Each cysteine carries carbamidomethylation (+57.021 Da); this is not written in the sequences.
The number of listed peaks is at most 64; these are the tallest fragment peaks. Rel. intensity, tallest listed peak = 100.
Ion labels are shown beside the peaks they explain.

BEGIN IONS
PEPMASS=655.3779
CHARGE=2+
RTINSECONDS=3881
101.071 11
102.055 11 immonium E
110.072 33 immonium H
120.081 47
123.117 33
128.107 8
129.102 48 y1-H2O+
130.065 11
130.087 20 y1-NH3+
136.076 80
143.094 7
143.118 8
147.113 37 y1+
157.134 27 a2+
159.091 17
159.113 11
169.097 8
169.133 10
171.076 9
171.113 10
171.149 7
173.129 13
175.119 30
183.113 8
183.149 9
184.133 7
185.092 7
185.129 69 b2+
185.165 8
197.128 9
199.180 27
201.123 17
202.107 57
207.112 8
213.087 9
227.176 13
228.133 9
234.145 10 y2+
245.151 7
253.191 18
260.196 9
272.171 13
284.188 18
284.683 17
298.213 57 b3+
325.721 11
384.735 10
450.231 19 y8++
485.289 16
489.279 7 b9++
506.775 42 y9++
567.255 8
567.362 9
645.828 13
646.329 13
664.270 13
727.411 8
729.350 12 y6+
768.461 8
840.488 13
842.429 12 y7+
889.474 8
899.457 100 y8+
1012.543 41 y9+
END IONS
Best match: LAILGIH[Oxidation]NEVSK - 0.70
Observed mass: 1308.741 Da

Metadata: Origin (species): Mus musculus. Recorded for this sample: strain: C57BL/6; material: jejunum enterocytes. Proteolysis: trypsin. Fragmentation | HCD.